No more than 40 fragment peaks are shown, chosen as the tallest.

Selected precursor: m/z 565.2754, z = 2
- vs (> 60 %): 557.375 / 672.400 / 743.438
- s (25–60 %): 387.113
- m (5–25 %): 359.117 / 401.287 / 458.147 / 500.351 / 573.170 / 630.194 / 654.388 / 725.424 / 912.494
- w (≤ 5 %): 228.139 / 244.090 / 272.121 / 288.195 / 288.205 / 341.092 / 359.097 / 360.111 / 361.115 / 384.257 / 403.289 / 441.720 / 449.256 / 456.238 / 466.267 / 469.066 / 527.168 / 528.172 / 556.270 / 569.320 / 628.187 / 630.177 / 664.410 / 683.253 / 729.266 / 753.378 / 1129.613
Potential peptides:
1) C(+39.99)GWADGVLLR [leaning]
Measured neutral mass: 1128.536 Da
Fragment ions: 288.205 (y2) | 401.287 (y3) | 500.351 (y4) | 557.375 (y5) | 672.400 (y6) | 743.438 (y7) | 387.113 (b3) | 458.147 (b4) | 573.170 (b5) | 630.194 (b6) | 729.266 (b7) | 384.257 (y3-NH3) | 654.388 (y6-H2O) | 725.424 (y7-H2O) | 912.494 (y8-NH3) | 359.117 (a3) | 556.270 (parent-H2O²⁺) | 244.090 (int(ADG)) | 272.121 (int(DGV))

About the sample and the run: The sample was taken from Akkermansia muciniphila ATCC BAA-835. Sample conditions: strain: ATCC BAA-835; treatment: monoculture; medium: BHI base medium; material: cell pellet; time: 24 h. Digestion was done with trypsin. Instrument of acquisition: timsTOF Pro.